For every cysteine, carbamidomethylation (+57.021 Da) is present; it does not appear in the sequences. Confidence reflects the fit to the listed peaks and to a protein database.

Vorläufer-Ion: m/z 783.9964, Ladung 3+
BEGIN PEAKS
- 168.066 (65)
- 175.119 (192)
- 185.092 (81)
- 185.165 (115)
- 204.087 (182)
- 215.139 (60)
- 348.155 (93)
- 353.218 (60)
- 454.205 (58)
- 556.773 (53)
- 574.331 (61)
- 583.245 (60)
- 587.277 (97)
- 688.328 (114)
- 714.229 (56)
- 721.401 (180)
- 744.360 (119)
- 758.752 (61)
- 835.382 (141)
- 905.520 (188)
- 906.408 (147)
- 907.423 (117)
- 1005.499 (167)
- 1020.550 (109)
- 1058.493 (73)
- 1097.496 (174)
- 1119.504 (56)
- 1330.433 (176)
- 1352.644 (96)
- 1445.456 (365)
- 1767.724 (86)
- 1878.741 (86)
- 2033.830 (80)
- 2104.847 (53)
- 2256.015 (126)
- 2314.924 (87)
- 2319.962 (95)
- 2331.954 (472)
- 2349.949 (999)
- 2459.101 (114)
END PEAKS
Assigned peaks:
175.119 → y1 +R
574.331 → y5
721.401 → y6 +F
905.520 → y8 +AI
1020.550 → y9 +D
1767.724 → y15
2033.830 → y17 +HE
454.205 → b5
583.245 → b6 +E
1330.433 → b12
1445.456 → b13 +D
758.752 → b14(2+) +A
2104.847 → b19
714.229 → b13-18(2+)
Matches:
1. SGTAHEYSSCPDDAIFQSLAR with a calcium ion in place of two protons (+37.947 Da) (unlocalised) (0.90)
Protein: Carboxypeptidase E (Cpe, Q00493); Location: 263-283

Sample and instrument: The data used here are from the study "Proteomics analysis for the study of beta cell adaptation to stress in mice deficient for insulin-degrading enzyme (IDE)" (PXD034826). The sample was prepared from Mus musculus. Sample details: strain: NOD; material: pancreatic islets. The digest was prepared with trypsin. The spectra were recorded on timsTOF. Fragment peaks have been charge-reduced to 1+ wherever their charge could be determined.